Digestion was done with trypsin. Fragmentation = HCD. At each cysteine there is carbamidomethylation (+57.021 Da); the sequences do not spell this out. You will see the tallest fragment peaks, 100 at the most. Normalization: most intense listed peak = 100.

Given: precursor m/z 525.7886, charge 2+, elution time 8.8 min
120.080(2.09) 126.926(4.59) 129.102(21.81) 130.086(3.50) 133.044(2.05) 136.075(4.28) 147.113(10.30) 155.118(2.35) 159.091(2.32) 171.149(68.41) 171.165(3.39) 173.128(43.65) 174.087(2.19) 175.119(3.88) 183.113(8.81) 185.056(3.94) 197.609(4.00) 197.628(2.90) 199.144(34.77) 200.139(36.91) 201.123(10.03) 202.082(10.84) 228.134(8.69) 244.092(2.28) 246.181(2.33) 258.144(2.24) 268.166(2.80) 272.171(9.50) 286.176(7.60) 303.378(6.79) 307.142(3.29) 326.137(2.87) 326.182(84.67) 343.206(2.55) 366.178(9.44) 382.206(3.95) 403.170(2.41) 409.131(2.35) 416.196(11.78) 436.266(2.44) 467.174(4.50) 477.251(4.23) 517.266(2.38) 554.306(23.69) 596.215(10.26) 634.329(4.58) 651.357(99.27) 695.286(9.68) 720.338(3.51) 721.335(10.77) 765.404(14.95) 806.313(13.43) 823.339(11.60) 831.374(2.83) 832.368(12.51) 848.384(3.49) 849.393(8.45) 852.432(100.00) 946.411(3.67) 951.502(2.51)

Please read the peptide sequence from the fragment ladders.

The precursor at m/z 525.7886 with charge 2+ has a neutral mass of 1049.563 Da.

Starting from water plus a proton (19.018), the y series reads from the C-terminus:
y1 175.119: +156.101 = R
y2 272.171: +97.052 = P
y3 343.206: +71.035 = A
y5 554.306: +211.100 = a gap (could be N + P, in either order)
y6 651.357: +97.051 = P
y7 765.404: +114.047 = N
y8 852.432: +87.028 = S
y9 951.502: +99.070 = V
What is left from the last y ion to MH+: 99.07 = V

From the N-terminus, the b series, with one proton (1.007) as its origin:
b2 199.144: +198.137 = tentatively V + V
b3 286.176: +87.032 = S

Result: VVSNP[gap 211.100]APR, incomplete where a mass is shown.

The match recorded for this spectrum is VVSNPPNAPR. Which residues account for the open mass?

211.100: PN, 211.096 by calculation
Total: 1049.562 Da calculated, 1049.563 Da from the precursor.

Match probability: 0.99
Ions assigned: 171.149: a2, 174.087: int. SN-CO, 175.119: y1, 199.144: b2, 202.082: int. SN, 268.166: b3-H2O, 272.171: y2, 286.176: b3, 326.182: y6²⁺, 343.206: y3, 382.206: b4-H2O, 554.306: y5, 634.329: y6-NH3, 651.357: y6, 765.404: y7, 852.432: y8, 951.502: y9